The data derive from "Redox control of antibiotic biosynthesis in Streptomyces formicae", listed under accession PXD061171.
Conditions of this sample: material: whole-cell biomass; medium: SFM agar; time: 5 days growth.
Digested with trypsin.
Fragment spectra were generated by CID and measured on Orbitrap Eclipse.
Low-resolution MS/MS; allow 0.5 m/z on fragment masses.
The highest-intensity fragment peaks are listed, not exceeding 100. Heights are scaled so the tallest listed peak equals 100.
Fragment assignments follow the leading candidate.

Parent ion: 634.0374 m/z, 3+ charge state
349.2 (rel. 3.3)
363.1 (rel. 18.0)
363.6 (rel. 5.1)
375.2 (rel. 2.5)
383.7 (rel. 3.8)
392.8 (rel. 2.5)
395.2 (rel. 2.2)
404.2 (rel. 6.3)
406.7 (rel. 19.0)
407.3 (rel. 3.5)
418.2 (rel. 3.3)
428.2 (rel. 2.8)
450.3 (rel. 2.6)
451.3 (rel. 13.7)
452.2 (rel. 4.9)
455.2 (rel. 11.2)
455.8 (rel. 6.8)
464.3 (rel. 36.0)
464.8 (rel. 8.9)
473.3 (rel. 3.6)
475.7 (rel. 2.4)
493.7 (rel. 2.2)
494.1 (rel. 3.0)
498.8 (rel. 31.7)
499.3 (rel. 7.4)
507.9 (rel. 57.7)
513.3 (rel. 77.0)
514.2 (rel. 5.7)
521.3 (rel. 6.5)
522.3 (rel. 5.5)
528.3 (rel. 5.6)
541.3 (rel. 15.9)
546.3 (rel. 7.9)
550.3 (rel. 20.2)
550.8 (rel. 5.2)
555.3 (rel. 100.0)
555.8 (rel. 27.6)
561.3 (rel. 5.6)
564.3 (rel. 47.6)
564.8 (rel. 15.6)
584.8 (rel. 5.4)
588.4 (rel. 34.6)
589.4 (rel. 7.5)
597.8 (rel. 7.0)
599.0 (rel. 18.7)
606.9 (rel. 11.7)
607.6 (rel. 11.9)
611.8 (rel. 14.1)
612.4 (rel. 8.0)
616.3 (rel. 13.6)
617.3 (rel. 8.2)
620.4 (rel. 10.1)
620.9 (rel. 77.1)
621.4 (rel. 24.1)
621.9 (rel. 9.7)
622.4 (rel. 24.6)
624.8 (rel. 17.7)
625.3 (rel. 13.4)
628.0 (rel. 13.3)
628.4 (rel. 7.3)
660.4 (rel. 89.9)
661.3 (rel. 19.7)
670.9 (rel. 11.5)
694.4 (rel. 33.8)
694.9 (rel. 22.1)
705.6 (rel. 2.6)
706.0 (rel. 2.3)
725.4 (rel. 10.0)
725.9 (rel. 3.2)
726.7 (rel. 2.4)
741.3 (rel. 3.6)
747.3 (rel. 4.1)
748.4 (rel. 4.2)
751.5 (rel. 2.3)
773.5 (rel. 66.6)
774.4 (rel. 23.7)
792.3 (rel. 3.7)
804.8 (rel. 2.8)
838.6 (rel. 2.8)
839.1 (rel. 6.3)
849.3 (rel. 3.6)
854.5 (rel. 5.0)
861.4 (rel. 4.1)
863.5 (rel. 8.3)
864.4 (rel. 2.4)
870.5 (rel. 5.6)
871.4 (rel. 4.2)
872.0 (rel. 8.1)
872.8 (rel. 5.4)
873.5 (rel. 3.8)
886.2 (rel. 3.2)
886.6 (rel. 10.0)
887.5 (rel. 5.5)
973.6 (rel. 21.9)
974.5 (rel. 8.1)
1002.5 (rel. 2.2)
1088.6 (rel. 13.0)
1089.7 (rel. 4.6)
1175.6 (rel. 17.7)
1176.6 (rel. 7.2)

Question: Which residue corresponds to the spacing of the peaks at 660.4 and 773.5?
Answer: Taking the difference yields 113.1, in agreement with leucine or isoleucine (L/I), residue mass 113.1.

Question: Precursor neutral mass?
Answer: Multiplying (m/z − 1.00728) by 3 gives a neutral mass of 1899.090 Da.

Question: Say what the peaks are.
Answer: 555.3 is b8-H2O 2+ | 660.4 is y6 | 620.9 is b9 2+ | 513.3 is y5 | 773.5 is y7 | 507.9 is b7 2+ | 564.3 is b8 2+ | 464.3 is b6 2+ | 588.4 is b3 or y11 2+ | 694.4 is b10 2+ | 498.8 is b7-H2O 2+ | 774.4 is y7 isotope | 973.6 is y9 | 661.3 is y6 isotope | 406.7 is b5 2+ | 363.1 is b4 2+ | 1175.6 is y11 | 628.0 is p-H2O 3+ | 1088.6 is y10 | 725.4 is b4 | 886.6 is y8 | 863.5 is b14 2+ | 974.5 is y9 isotope | 1176.6 is y11 isotope | 514.2 is y5 isotope | 887.5 is y8 isotope | 1089.7 is y10 isotope | 418.2 is b1

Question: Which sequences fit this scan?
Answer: [TMTpro]-IVAHSDSLLFPAAVR [0.99]

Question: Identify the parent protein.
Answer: Two-component system response regulator (KY5_1795, A0A291Q5Q6), residues 122 to 136.

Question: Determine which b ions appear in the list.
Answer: b1, b4, b5, b6, b7, b8, b9, b10 and b14.

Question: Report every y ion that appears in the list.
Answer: y5, y6, y7, y8, y9, y10 and y11.